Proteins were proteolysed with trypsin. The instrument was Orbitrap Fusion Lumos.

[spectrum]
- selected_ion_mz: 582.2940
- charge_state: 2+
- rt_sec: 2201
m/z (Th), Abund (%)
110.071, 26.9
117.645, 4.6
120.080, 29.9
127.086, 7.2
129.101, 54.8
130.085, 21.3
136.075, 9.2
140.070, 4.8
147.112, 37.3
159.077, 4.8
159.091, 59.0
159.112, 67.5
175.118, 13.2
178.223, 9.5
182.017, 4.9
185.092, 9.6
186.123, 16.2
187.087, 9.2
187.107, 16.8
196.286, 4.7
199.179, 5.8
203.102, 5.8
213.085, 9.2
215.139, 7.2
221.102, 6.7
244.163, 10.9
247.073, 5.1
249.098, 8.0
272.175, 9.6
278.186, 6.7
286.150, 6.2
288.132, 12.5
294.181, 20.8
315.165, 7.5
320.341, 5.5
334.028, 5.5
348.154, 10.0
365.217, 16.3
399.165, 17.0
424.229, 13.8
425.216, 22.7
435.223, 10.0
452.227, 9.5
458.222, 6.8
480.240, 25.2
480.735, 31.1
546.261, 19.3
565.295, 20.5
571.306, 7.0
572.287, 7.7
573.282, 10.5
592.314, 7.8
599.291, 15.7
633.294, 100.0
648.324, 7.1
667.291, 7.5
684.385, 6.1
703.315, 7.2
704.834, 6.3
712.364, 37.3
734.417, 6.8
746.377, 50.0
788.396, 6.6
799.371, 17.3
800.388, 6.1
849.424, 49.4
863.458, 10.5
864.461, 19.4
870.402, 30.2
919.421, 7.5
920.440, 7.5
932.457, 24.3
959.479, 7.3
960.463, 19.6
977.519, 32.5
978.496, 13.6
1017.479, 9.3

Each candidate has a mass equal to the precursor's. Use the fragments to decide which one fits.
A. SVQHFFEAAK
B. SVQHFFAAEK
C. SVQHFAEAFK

C, that is, SVQHFAEAFK. Matches among the b and y ions: 11 for A, 11 for B and 14 for C.

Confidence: firm, 99%
Marked peaks: 159.11: a2, 129.10: y1-H2O, 849.42: y7, 147.11: y1, 712.36: y6, 480.74: y8-NH3^2+, 870.40: b8, 120.08: immonium F, 110.07: immonium H, 480.24: y8-H2O^2+, 425.22: y7^2+, 130.09: y1-NH3, 294.18: y2, 565.30: y5, 960.46: y8-NH3, 799.37: b7, 187.11: b2, 365.22: y3, 599.29: b5, 424.23: a4, 573.28: precursor-H2O^2+, 348.15: FAE internal, 452.23: b4, 1017.48: b9, 315.17: b3, 959.48: y8-H2O